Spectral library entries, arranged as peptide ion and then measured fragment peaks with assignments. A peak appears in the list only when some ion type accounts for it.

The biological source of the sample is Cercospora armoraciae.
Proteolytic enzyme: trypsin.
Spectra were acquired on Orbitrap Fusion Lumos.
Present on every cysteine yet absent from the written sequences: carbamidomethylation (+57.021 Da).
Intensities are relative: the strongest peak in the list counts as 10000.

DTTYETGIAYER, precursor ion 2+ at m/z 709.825
136.076 3401 "imm. Y"
158.093 404 "y1-NH3"
175.119 3203 "y1"
189.087 1387 "a2"
199.071 2947 "b2-H2O"
207.113 455 "internal AY-CO"
217.082 1010 "b2"
235.107 415 "internal AY"
237.123 4001 "internal TY-CO"
242.150 282 "internal GIA"
247.108 448 "internal TY-H2O"
265.118 1993 "internal TY"
287.134 600 "y2-NH3"
293.113 1367 "internal YE"
300.119 5811 "b3-H2O"
304.158 943 "y2"
318.130 793 "b3"
343.199 325 "internal TGIA"
376.150 754 "internal TYE-H2O"
394.159 584 "internal TYE"
450.200 748 "y3-NH3"
463.183 715 "b4-H2O"
467.224 1599 "y3"
521.237 667 "y4-NH3"
538.262 4331 "y4"
651.348 1279 "y5"
791.406 506 "y7-H2O"
809.414 10000 "y7"
920.446 1918 "y8-H2O"
938.457 8872 "y8"
1083.508 466 "y9-H2O"
1101.521 4119 "y9"
1202.570 1428 "y10"
Assignment confidence: firm